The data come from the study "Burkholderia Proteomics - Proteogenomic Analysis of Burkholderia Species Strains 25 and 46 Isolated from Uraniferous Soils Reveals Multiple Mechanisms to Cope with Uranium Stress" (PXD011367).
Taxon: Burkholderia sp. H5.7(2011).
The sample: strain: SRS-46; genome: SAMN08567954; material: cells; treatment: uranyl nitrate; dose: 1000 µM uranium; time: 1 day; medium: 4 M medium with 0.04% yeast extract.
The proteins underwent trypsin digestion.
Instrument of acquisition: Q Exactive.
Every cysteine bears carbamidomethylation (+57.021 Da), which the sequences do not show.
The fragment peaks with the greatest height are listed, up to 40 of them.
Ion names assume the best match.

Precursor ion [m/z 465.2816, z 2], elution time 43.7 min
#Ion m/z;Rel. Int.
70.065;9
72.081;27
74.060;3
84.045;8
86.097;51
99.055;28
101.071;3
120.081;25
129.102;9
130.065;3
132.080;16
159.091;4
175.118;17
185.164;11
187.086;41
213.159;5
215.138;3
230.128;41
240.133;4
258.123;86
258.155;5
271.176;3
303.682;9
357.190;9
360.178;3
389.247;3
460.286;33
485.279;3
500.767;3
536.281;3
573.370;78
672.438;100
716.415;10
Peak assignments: 72.081: immonium V; 74.060: immonium T; 86.097: immonium L/I; 159.091: immonium W; 175.118: y1; 185.164: int. VL-28; 213.159: int. VL; 215.138: int. TL; 230.128: a2; 258.123: b2; 271.176: y2-17; 357.190: b3; 389.247: y3; 460.286: y4; 573.370: y5; 672.438: y6
ID: AWVLATLR (99%)
Modifications: none; Formula: C44H72N12O10; Matched intensity: 72%; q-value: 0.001; Observed mass: 928.549 Da; Order not shown by the fragments: A1-W2, T6-L7